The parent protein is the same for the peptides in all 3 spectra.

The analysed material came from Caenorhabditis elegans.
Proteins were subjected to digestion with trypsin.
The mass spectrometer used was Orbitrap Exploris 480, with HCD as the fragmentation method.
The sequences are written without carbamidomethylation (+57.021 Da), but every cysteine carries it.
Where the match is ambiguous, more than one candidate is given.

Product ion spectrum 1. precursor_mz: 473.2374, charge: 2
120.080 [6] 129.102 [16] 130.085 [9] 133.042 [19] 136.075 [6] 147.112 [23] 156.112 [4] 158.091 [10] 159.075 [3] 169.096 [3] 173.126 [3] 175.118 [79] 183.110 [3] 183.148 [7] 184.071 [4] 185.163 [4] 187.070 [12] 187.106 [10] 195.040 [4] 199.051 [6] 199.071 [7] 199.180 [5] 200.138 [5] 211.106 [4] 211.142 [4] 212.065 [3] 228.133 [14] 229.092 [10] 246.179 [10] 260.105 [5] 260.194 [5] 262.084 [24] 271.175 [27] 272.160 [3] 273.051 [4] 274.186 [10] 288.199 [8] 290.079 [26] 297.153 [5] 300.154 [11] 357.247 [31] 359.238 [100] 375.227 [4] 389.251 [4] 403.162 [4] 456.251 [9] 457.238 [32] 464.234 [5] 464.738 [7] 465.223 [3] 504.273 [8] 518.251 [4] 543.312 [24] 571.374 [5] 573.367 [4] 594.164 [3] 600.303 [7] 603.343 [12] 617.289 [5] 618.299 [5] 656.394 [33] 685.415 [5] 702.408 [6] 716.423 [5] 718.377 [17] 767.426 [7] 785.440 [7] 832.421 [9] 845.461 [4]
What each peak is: y1-H2O (129.102) | y1-NH3 (130.085) | a1 (133.042) | y1 (147.112) | y2 (260.194) | a2 (262.084) | y5++ (272.160) | b2 (290.079) | int. EIG (300.154) | y3 (357.247) | b3 (403.162) | p-H2O++ (464.234) | y5 (543.312) | y6 (656.394) | y7-H2O (767.426) | y7 (785.440)
Best hit: CEIGEPLK
Confidence: 99%

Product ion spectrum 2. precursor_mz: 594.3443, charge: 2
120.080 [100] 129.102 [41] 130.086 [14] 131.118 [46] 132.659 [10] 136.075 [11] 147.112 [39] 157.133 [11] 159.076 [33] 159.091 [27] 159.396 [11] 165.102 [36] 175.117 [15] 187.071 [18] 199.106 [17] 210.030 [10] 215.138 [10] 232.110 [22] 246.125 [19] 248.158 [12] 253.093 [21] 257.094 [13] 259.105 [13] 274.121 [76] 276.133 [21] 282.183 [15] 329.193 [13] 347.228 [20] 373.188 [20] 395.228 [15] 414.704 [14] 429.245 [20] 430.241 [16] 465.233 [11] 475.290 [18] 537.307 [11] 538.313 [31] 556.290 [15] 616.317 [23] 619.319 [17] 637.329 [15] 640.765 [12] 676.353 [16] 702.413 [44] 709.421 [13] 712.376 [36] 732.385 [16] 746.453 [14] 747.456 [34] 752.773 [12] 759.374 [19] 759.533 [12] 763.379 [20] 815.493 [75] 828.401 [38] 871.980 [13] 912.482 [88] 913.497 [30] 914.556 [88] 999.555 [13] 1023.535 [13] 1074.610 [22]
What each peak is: y1-H2O (129.102) | y1-NH3 (130.086) | y1 (147.112) | a2 (246.125) | b2 (274.121) | y3 (347.228) | b3 (373.188) | y4 (475.290) | y6 (702.413) | y7 (815.493) | y8 (914.556)
Best hit: LCVLNIQSIK
Confidence: 99%

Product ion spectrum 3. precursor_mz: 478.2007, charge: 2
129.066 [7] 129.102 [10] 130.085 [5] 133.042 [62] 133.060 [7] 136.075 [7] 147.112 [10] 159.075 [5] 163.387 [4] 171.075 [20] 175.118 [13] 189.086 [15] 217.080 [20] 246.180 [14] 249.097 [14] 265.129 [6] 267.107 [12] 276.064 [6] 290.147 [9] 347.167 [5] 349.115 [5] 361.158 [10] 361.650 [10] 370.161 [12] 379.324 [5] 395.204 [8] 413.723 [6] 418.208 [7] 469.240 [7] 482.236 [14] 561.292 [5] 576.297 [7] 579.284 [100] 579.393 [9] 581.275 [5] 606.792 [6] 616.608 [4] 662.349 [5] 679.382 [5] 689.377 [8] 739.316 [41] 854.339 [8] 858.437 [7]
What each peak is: immonium C(cam) (133.042) | immonium Y (136.075) | y1 (175.118) | a2 (189.086) | b2 (217.080) | int. DC (276.064) | y5++ (290.147) | a3 (349.115) | y6-H2O++ (361.158) | y6-NH3++ (361.650) | y6++ (370.161) | y3 (395.204) | y4 (482.236) | y5 (579.284) | y6 (739.316) | y7 (854.339)
Best hit: TDCPSGYR
Confidence: 99%

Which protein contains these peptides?
Papilin (mlt-11, B9WRT9).